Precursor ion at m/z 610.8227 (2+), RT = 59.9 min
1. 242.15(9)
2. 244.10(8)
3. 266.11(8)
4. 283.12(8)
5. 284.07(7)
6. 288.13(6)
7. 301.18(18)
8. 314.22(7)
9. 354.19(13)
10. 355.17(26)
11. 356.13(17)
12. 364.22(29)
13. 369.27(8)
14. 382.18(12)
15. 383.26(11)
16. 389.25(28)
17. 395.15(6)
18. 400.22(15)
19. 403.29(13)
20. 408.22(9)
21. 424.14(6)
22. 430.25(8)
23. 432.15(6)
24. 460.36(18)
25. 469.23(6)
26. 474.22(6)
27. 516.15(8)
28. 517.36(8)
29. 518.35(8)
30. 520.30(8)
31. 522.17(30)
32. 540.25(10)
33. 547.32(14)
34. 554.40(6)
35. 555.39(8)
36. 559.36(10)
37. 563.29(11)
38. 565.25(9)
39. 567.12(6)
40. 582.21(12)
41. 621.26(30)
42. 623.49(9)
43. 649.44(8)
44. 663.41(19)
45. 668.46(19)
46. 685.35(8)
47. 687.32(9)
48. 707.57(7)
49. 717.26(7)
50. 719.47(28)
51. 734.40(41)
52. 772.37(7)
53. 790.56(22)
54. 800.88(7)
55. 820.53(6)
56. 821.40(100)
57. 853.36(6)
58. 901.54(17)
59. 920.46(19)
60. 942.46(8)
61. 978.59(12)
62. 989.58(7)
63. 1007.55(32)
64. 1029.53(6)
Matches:
* VNSVSIVNC(+57.02)TK (high)
Mods: carbamidomethylation on C9
Chemical formula: C50H89N15O18S
Theoretical neutral mass: 1219.6231 Da
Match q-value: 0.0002
Precursor neutral mass: 1219.631 Da
Peak annotations: y7 = 821.40, y6 = 734.40, y9 = 1007.55, y5 = 621.26, y4 = 522.17, y8 = 920.46, b3 = 301.18, b4 = 400.22, b4-H2O = 382.18, y3 = 408.22, b3-H2O = 283.12, y6-NH3 = 717.26, y9-H2O = 989.58, b5-H2O = 469.23

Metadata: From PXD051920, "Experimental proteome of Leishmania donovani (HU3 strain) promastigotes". Sample species: Leishmania donovani. Sample conditions: strain: HU3; material: promastigote cells; time: mid-logarithmic growth phase; medium: RPMI with 10% fetal bovine serum and hemin. Digestion of the proteins employed trypsin. What were the spectra measured on? LTQ Orbitrap Velos. The fragment scans are low resolution (about ±0.5 m/z).